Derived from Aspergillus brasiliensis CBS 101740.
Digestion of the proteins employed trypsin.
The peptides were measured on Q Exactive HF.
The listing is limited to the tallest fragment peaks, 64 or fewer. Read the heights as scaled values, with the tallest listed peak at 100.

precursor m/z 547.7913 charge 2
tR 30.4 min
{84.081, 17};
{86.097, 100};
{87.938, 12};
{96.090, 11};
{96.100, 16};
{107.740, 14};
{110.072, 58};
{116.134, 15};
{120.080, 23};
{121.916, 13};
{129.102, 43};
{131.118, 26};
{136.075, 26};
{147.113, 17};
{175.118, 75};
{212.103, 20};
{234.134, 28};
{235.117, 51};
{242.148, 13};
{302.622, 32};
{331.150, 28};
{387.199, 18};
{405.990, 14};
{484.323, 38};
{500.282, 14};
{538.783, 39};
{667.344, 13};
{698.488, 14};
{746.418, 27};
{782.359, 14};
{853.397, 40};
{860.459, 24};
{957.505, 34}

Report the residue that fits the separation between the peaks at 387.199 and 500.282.
The separation is 113.083, consistent with leucine or isoleucine (L/I) at residue mass 113.084.

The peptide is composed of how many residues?
It has 9 residues.

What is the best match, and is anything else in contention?
1) HPNFVLPDR, probability 0.99

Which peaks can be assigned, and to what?
imm(L/I) 86.097; y1 175.118; imm(H) 110.072; b2 235.117; parent-18^2+ 538.783; y8 957.505; b3-18 331.150; y6 746.418; y7 860.459; imm(F) 120.080; int PN 212.103; y3 387.199; y4 500.282

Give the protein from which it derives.
Malate synthase (ASPBRDRAFT_46355, A0A1L9UBU2), residues 292 to 300.

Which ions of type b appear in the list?
b2.

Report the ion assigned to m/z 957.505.
The annotation at m/z 957.505 is y8, which stands for the last 8 residues (PNFVLPDR), charge 1+.

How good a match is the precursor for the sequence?
The mass error is +1.1 ppm, as the calculated m/z is 547.7907.